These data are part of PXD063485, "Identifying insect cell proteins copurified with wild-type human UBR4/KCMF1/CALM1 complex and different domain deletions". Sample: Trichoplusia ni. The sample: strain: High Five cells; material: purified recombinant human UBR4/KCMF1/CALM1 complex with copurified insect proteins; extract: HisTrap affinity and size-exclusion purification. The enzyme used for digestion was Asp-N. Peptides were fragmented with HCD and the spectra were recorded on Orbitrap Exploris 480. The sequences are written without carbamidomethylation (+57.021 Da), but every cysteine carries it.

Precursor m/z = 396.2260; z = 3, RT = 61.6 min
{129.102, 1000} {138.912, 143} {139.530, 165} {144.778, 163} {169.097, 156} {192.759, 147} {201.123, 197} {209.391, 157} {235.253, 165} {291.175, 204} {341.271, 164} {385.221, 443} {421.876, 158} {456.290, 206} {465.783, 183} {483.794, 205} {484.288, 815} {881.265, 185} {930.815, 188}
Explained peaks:
- b3+, 385.221
- b4+, 484.288
- b5++, 291.175
- b9++, 483.794
- a2+, 201.123
- a4+, 456.290
Match: DLRVPAVKSMA (90%)
Chemical formula: C51H91N15O15S; Share of listed intensity explained: 41%; Backbone bonds with an ion: 4 of 10; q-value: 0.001; From protein: ubiquitinyl hydrolase 1 (LOC113498786, A0A7E5W283); Residues: 288-298; Organism: Trichoplusia ni